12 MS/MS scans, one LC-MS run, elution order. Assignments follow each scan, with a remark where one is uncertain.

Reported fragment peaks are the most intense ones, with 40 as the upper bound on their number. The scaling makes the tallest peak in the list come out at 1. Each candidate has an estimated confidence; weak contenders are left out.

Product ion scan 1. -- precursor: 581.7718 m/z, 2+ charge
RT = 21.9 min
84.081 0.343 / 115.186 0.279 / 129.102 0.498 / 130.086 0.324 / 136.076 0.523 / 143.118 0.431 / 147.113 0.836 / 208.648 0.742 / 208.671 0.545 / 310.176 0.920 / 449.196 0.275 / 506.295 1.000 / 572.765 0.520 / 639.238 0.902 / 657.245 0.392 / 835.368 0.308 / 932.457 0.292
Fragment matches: y1 +K (147.113) | y2 +Y (310.176) | y4 +PV (506.295) | y8 (932.457) | b6 (657.245) | y1-18 (129.102) | y1-17 (130.086) | b6-18 (639.238) | b8-18 (835.368) | p-18^2 (572.765) | immonium K-17 (84.081) | immonium Y (136.076)
Peptide call: ETSSHDPVYK, probability 90%
Formula: C50H75N13O19; Organism: Amycolatopsis mediterranei

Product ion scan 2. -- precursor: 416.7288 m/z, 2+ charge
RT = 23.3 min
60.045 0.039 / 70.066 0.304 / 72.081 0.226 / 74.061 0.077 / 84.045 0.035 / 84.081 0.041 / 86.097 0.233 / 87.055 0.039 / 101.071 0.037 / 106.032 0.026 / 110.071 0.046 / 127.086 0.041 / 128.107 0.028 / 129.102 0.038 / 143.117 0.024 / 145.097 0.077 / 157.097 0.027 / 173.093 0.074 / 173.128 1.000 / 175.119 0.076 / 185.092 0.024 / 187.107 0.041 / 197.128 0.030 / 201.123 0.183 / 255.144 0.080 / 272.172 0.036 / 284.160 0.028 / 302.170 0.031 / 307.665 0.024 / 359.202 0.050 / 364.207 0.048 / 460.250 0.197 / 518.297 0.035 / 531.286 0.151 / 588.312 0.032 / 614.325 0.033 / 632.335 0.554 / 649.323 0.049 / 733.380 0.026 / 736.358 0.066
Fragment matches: y1 +R (175.119) | y2 +P (272.172) | y3 +S (359.202) | y4 +T (460.250) | y5 +A (531.286) | y6 +T (632.335) | b2 +SI (201.123) | b3 +T (302.170) | y2-17 (255.144) | y6-18 (614.325) | y6-18^2 (307.665) | y7-18^2 (364.207) | b3-18 (284.160) | a1 (60.045) | a2 (173.128) | internal TA-28 (145.097) | internal SP-28 (157.097) | internal TA (173.093) | internal SP (185.092) | immonium P (70.066) | immonium T (74.061) | immonium L/I (86.097)
Peptide call: SITATSPR, probability 99%
Formula: C34H61N11O13; Organism: Amycolatopsis mediterranei

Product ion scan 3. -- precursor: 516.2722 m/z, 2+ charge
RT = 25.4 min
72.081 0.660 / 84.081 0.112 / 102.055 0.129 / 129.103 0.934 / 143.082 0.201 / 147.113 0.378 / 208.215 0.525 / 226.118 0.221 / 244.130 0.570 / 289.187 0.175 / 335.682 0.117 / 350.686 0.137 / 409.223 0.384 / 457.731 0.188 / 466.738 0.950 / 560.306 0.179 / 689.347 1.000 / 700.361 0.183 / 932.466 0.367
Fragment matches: y1 +K (147.113) | y3 +AA (289.187) | y6 +AAE (560.306) | y7 +E (689.347) | y8^2 +K (409.223) | y9 +D (932.466) | y9^2 (466.738) | y1-18 (129.103) | y9-18^2 (457.731) | internal AA (143.082) | internal DK (244.130) | immonium V (72.081) | immonium K-17 (84.081) | immonium E (102.055)
Peptide call: VDKEAAEAAK, probability 99%
Formula: C43H74N12O17; Organism: Amycolatopsis mediterranei

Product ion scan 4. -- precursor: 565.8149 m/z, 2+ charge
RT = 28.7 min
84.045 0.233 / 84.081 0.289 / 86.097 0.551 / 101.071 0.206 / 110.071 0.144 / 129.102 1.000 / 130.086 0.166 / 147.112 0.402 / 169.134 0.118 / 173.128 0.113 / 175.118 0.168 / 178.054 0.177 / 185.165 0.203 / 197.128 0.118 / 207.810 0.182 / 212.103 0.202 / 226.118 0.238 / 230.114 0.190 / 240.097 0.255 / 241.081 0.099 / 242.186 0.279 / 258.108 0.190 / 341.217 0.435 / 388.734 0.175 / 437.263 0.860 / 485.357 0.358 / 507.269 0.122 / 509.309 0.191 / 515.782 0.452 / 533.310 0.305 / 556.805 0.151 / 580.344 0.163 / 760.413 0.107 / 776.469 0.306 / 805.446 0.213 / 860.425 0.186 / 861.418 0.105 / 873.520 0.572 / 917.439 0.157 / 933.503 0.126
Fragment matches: y1 +K (147.112) | y3 +PP (341.217) | y5 +PA (509.309) | y6 +A (580.344) | y8 +PV (776.469) | y8^2 (388.734) | y9 +P (873.520) | y9^2 (437.263) | b2 +QE (258.108) | y1-18 (129.102) | y1-17 (130.086) | b2-18 (240.097) | b2-17 (241.081) | a1 (101.071) | a2 (230.114) | p-18^2 (556.805) | internal PV-28 (169.134) | internal PV (197.128) | internal PPVAPA (533.310) | immonium E-18 (84.045) | immonium K-17 (84.081)
Peptide call: QEPPVAPAPPK, probability 99%
Formula: C52H83N13O15; Organism: Amycolatopsis mediterranei

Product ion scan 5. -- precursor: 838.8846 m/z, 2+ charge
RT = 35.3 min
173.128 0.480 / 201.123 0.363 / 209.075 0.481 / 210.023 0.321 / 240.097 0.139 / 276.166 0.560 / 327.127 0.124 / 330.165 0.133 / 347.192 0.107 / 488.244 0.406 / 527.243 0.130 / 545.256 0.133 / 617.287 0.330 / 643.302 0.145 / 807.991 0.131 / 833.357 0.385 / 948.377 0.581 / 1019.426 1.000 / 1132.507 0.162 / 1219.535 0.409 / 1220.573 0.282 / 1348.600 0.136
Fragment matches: y2 +TR (276.166) | y4 +PD (488.244) | y5 +E (617.287) | y7 +TD (833.357) | y9 +AD (1019.426) | y10 +I (1132.507) | y11 +S (1219.535) | b2 +SI (201.123) | b3 +E (330.165) | b5 +QS (545.256) | b5-18 (527.243) | a2 (173.128)
Peptide call: SIEQSIADTDEPDTR, probability 99%
Formula: C67H109N19O31; Organism: Amycolatopsis mediterranei

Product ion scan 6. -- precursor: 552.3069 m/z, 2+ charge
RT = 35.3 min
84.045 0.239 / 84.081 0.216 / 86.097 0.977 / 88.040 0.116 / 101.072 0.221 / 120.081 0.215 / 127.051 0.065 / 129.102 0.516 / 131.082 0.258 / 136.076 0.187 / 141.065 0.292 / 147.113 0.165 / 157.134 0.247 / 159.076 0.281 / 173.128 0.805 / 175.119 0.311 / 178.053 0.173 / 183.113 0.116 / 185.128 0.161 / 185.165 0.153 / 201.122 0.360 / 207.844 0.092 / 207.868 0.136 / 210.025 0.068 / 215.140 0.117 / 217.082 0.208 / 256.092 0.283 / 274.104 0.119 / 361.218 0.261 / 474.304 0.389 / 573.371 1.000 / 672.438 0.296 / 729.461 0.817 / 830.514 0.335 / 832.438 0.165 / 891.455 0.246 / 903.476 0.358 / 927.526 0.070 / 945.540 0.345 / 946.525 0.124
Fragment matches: y1 +R (175.119) | y3 +SV (361.218) | y4 +L (474.304) | y5 +V (573.371) | y6 +V (672.438) | y7 +G (729.461) | y8 +T (830.514) | y9 +D (945.540) | b2 +GT (159.076) | b3 +D (274.104) | y9-18 (927.526) | b2-18 (141.065) | b3-18 (256.092) | a2 (131.082) | internal LS-28 (173.128) | internal LS-18 (183.113) | internal LS (201.122) | internal TD (217.082) | immonium L/I (86.097) | immonium D (88.040)
Peptide call: GTDTGVVLSVR, probability 99%
Formula: C46H82N14O17; Organism: Amycolatopsis mediterranei

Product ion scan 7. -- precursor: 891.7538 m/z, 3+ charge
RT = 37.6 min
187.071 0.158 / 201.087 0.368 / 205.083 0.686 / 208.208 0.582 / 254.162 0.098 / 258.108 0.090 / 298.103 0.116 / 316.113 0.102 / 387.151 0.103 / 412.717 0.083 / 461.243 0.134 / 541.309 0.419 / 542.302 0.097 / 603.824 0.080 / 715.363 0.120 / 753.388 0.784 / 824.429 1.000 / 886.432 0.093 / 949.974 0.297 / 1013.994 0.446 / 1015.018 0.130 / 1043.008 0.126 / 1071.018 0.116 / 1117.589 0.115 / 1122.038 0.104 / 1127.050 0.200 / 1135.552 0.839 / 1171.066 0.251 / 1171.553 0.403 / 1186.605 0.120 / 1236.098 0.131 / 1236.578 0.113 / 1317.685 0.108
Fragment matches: y2 +GE (205.083) | b2 +RP (254.162) | b5 +SSI (541.309) | b7 +PD (753.388) | b8 +A (824.429) | b8^2 (412.717) | b9^2 +P (461.243) | b11 +PV (1117.589) | y2-18 (187.071) | y3-18 (316.113) | y4-18 (387.151) | b12-18 (1186.605) | internal EA (201.087) | internal EQ (258.108)
Peptide call: RPSSIPDAPPVSIGAGHEEQGGEAEGE, probability 90%
Formula: C111H173N33O44; Organism: Amycolatopsis mediterranei

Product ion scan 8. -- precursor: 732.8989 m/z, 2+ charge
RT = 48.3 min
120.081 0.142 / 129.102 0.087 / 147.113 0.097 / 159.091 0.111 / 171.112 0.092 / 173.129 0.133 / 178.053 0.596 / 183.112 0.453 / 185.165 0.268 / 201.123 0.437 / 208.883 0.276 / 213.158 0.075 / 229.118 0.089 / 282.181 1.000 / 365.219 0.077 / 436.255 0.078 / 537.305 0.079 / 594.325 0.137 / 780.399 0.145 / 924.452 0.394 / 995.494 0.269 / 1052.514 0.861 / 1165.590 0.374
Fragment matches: y1 +K (147.113) | y3 +FA (365.219) | y4 +A (436.255) | y5 +T (537.305) | y6 +G (594.325) | y7 +W (780.399) | y9 +GS (924.452) | y10 +A (995.494) | y11 +G (1052.514) | y12 +L (1165.590) | b2 +VT (201.123) | y1-18 (129.102) | b2-18 (183.112) | b3-18 (282.181) | a2 (173.129) | internal LG (171.112) | internal VL-28 (185.165) | internal VL (213.158) | immonium F (120.081) | immonium W (159.091)
Peptide call: VTVLGAGSWGTAFAK, probability 99%
Formula: C68H105N17O19; Organism: Amycolatopsis mediterranei

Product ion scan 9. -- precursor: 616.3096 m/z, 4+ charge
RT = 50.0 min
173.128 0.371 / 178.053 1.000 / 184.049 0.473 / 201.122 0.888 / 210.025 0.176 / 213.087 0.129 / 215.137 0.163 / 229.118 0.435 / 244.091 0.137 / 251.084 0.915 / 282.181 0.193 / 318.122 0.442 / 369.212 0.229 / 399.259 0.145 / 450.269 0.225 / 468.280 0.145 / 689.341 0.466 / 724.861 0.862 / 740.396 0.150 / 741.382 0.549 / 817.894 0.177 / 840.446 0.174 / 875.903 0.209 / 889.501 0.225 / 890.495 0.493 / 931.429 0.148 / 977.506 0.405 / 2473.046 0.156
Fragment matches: y6 (741.382) | y7 +V (840.446) | y8 +H (977.506) | y12^2 (689.341) | y13^2 +A (724.861) | y14^2 +W (817.894) | b2 +VT (201.122) | b4 +VV (399.259) | b3-18 (282.181) | b5-18 (468.280) | a2 (173.128) | internal QD (244.091)
Peptide call: VTVVSVQDWADDAVHVSEQHLK, probability 90%
Formula: C108H168N30O36; Organism: Amycolatopsis mediterranei

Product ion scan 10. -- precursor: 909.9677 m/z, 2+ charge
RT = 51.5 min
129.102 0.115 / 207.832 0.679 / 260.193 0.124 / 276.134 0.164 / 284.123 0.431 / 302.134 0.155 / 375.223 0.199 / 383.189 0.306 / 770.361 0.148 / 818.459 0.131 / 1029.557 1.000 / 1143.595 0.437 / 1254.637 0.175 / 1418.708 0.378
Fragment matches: y2 +LK (260.193) | y3 +D (375.223) | y8 (818.459) | y10 +PN (1029.557) | y11 +N (1143.595) | y13 +FQ (1418.708) | b3 +EAT (302.134) | y1-18 (129.102) | y12-17 (1254.637) | b3-18 (284.123) | b4-18 (383.189) | internal FQ (276.134)
Peptide call: EATVFQNPNGSSVIDLK, probability 90%
Formula: C79H127N21O28; Organism: Amycolatopsis mediterranei

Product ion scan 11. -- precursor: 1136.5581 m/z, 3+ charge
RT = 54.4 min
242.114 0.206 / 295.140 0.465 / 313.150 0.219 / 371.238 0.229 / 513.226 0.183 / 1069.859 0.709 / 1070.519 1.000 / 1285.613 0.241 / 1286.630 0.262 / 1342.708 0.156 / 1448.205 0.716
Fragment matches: y3 +PVR (371.238) | y25^2 (1285.613) | y28^2 +PDI (1448.205) | y32^3 (1069.859) | b6 (513.226) | internal PGS (242.114) | internal PGSA (313.150)
Peptide call: AEPGSAPDIAYEAGADLVGWAHNETSTGVAVPVR, probability 60%

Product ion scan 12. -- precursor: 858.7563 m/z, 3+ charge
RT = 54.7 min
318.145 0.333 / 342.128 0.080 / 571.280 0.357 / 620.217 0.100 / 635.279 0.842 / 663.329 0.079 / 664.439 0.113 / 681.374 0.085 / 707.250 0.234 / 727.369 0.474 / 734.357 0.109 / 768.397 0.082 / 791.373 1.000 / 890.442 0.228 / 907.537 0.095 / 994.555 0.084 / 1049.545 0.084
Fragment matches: y5 (635.279) | y5^2 (318.145) | y6 +V (734.357) | y7 +G (791.373) | y8 +V (890.442) | b7 (664.439) | b9 +GW (907.537) | b10 +S (994.555) | y5-64 (571.280) | y7-64 (727.369) | internal PDE (342.128) | internal PDEYD (620.217)
Peptide call: LLPGLGIGWSPDEYDAVGVPM[Oxidation]SER, probability 90%
Formula: C115H176N28O37S; Organism: Amycolatopsis mediterranei

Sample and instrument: The sample originates from Amycolatopsis mediterranei S699. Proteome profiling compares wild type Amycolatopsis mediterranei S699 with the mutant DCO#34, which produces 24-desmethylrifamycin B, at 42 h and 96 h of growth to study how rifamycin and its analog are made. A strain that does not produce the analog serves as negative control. Recorded for this sample: material: cells. Protease used: trypsin. Measured on Q Exactive.